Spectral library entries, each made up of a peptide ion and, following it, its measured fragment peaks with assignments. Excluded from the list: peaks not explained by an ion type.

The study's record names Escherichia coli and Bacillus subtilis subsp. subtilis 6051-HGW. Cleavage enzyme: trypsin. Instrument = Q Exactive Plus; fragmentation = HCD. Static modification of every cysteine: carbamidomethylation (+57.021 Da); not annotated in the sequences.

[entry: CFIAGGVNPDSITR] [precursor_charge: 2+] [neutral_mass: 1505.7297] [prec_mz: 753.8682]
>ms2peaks
(120.0807, 74) (immonium F)
(133.0432, 85) (a1)
(280.1115, 999) (a2)
(308.1064, 940) (b2)
(393.1942, 110) (a3)
(421.1896, 490) (b3)
(476.2800, 258) (y4)
(688.3578, 259) (y6)
(802.3989, 317) (y7)
(958.4885, 144) (y9)
(1015.5116, 831) (y10)
(1086.5493, 940) (y11)
(1199.6187, 396) (y12)
END
Estimated confidence: probable, 90%

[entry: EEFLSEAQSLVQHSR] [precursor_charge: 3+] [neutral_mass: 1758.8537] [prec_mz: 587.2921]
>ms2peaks
(175.1189, 85) (y1)
(189.0865, 179) (int. SE-CO)
(199.0706, 79) (int. SE-H2O)
(200.1047, 108) (int. AQ)
(201.1230, 106) (int. LS)
(217.0821, 595) (int. SE)
(231.0960, 516) (a2)
(233.1646, 354) (int. FL-CO)
(241.0809, 330) (b2-H2O)
(259.0917, 406) (b2)
(261.1595, 117) (int. FL)
(262.1505, 407) (y2)
(288.1172, 93) (int. SEA)
(388.1497, 399) (b3-H2O)
(399.2096, 393) (y3)
(468.7542, 91) (y8-H2O++)
(513.2790, 326) (y9++)
(527.2672, 630) (y4)
(568.7958, 105) (y10-H2O++)
(577.7998, 109) (y10++)
(621.3160, 999) (y11++)
(626.3386, 785) (y5)
(677.8602, 98) (y12++)
(739.4236, 323) (y6)
(751.3950, 103) (y13++)
(809.4318, 117) (y7-NH3)
(826.4525, 926) (y7)
(937.4854, 100) (y8-NH3)
(954.5145, 533) (y8)
(1025.5476, 153) (y9)
(1241.6249, 103) (y11)
END
Estimated confidence: secure, 99%

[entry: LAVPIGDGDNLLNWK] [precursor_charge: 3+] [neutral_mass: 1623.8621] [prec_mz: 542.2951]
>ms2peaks
(129.1017, 35) (y1-H2O)
(130.0859, 135) (y1-NH3)
(147.1122, 160) (y1)
(157.1335, 406) (a2)
(159.0922, 304) (immonium W)
(173.0557, 59) (int. GD)
(183.1492, 852) (int. PI-CO)
(185.1285, 999) (b2)
(200.1390, 53) (int. NL-CO)
(211.1439, 195) (int. PI)
(228.1345, 81) (int. NL)
(230.0781, 46) (int. DN)
(268.1656, 67) (int. AVP)
(273.1345, 141) (int. NW-CO)
(284.1970, 170) (b3)
(301.1295, 44) (int. NW)
(315.1810, 36) (y2-H2O)
(333.1918, 414) (y2)
(341.2177, 63) (int. NLL)
(345.1050, 44) (int. GDGD)
(381.2507, 66) (b4)
(383.1925, 153) (int. PIGD)
(414.2140, 35) (int. LNW)
(430.2099, 64) (y3-NH3)
(447.2354, 569) (y3)
(555.2387, 198) (int. PIGDGD)
(560.3193, 706) (y4)
(671.3487, 53) (y12++)
(673.4052, 205) (y5)
(787.4436, 77) (y6)
(1131.5435, 232) (y10)
END
Estimated confidence: secure, 99%

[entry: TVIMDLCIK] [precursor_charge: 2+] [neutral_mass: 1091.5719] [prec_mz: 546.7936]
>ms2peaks
(84.0812, 14) (immonium K-NH3)
(86.0969, 271) (immonium L/I)
(129.1022, 64) (y1-H2O)
(133.0431, 13) (immonium C(cam))
(147.1127, 16) (y1)
(173.1283, 999) (a2)
(201.1232, 339) (b2)
(217.1365, 63) (int. IM-CO)
(245.1308, 11) (int. IM)
(246.1270, 12) (int. LC-CO)
(260.1963, 39) (y2)
(274.1219, 33) (int. LC)
(296.1968, 13) (b3-H2O)
(314.2067, 30) (b3)
(360.1586, 51) (int. IMD)
(389.1501, 41) (int. DLC)
(420.2275, 66) (y3)
(502.2321, 12) (int. DLCI)
(520.1917, 32) (int. MDLC)
(533.3101, 91) (y4)
(542.2663, 13) (b5-H2O)
(648.3381, 153) (y5)
(779.3784, 229) (y6)
(892.4615, 274) (y7)
END
Estimated confidence: secure, 99%